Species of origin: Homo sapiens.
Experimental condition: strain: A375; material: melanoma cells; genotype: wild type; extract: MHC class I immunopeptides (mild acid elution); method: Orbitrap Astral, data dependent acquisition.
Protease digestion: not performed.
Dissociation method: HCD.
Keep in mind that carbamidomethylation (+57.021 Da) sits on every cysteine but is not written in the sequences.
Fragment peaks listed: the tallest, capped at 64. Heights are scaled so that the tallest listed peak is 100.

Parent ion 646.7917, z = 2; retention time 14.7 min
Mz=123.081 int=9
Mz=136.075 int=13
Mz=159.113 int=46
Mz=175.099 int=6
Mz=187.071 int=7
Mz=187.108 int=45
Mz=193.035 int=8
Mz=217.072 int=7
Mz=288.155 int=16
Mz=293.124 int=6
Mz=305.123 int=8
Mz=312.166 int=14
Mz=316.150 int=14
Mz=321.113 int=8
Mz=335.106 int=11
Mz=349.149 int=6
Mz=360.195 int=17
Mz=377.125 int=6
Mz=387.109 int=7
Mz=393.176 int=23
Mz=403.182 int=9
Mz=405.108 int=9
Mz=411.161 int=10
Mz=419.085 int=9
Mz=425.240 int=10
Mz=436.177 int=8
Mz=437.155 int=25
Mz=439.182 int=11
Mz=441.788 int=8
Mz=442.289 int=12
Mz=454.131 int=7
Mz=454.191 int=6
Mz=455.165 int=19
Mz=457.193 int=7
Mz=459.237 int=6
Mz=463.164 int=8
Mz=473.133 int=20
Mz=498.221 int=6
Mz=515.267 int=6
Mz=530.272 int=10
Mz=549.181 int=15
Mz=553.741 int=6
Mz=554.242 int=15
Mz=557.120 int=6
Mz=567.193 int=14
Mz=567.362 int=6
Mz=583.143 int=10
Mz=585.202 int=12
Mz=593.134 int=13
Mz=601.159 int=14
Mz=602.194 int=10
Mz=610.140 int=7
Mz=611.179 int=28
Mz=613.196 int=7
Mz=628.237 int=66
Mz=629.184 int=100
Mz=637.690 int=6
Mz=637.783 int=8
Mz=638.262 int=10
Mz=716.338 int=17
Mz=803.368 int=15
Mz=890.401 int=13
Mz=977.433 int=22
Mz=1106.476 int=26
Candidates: {"SVESSSGEAFHVG": "secure, 99%"}
Mods: none; Molecular formula: C54H81N15O22; Calculated mass: 1291.5681 Da; Precursor error: +0.6 ppm; Intensity explained: 29%; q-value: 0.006; Source protein: Alpha-2-HS-glycoprotein (AHSG, P12763); Position in protein: 320-332; Measured neutral mass: 1291.569 Da
Peak identities: 312.166 y3, 459.237 y4, 530.272 y5, 716.338 y7, 803.368 y8, 890.401 y9, 977.433 y10, 1106.476 y11, 553.741 y11++, 187.108 b2, 316.150 b3, 403.182 b4, 159.113 a2, 288.155 a3, 637.783 prec-H2O++